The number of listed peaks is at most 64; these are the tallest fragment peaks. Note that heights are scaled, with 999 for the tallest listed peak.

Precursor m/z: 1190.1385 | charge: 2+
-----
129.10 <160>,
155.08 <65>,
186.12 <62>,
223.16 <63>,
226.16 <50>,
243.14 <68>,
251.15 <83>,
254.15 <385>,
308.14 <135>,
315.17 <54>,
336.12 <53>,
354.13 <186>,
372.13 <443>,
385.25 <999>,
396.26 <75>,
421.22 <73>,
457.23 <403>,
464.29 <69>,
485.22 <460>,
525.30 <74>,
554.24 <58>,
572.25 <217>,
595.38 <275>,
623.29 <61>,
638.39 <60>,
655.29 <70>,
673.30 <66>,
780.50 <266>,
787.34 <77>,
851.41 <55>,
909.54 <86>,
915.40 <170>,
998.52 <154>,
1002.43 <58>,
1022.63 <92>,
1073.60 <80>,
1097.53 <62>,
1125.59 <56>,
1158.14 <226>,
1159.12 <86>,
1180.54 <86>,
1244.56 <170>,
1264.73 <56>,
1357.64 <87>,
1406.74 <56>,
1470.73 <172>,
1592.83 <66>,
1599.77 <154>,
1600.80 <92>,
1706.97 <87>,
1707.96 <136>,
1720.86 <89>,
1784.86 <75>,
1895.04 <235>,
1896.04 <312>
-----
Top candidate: M(+15.99)SHISTGGGASLELLEGKPLPGVL [0.95]; alternatively MSH(+15.99)ISTGGGASLELLEGKPLPGVL [0.05]
Modified residues: oxidation on M1
Chemical formula: C104H175N27O34S
Calculated monoisotopic mass: 2378.2515 Da
Precursor error: +4.6 ppm
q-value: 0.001
Observed mass: 2378.262 Da
Peptide ends: one end was not made by the enzyme
Residues whose order the peaks leave open: M1-H3, G9-A10, L12-E13, G17-K18, P19-L20, P21-L24
Assignments, taking the likeliest candidate:
385.25: y4
485.22: b4
372.13: b3
254.15: internal-PGV
1896.04: y20 13C
595.38: y6
780.50: y8
1895.04: y20
1158.14: parent-CH4SO^2+
572.25: b5
354.13: b3-H2O
1470.73: b15
915.40: b10
1244.56: b13
1599.77: b16
1707.96: y18 13C
308.14: b3-CH4SO
1022.63: y10
1706.97: y18
1357.64: b14
909.54: y9
251.15: internal-HI
787.34: b8
396.26: internal-GKPL
421.22: b4-CH4SO
655.29: b6-H2O
673.30: b6
155.08: internal-PG
223.16: internal-HI-CO
186.12: internal-GK
1002.43: b11
554.24: b5-H2O
851.41: b10-CH4SO
315.17: internal-EGK
226.16: internal-KP

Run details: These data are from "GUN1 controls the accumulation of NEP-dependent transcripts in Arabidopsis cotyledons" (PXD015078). The sample was prepared from Arabidopsis thaliana. Sample details: strain: Col-0; genotype: wild type; material: seedlings (cotyledons); treatment: lincomycin; time: 6 days after sowing; extract: soluble protein fraction. The protease used was trypsin. Note that the instrument was Q Exactive.